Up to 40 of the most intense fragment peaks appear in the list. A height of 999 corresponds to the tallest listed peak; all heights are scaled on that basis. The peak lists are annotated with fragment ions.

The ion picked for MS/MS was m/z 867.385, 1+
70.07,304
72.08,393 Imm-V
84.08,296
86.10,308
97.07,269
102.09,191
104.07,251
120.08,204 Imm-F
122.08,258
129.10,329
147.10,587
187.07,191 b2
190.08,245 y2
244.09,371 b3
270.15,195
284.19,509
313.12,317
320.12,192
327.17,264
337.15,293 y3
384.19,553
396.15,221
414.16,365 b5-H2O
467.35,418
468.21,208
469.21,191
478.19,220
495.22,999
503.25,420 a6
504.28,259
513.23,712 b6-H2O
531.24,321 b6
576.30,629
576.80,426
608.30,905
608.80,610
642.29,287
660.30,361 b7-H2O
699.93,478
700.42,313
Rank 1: GEGSTVFNG
Estimated confidence: 99%
Elemental formula: C36H54N10O15
Calculated monoisotopic mass: 866.3770 Da
Explained intensity: 26%
Backbone bonds with an ion: 4 of 8
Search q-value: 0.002
Protein match: ATP synthase F(0) complex subunit C3, mitochondrial (ATP5MC3, P48201)
Protein positions: 39-47
Measured neutral mass: 866.378 Da
Order not shown by the fragments: G1-E2, S4-V6, N8-G9

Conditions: Sample organism: Homo sapiens. Recorded for this sample: strain: HMy2.C1R transfected with HLA-B*40:02; material: B lymphoblastoid cells; extract: HLA class I-bound peptides (W6/32 immunoaffinity, acid elution). The workflow contained no protease digestion step. Acquired on Q Exactive with HCD.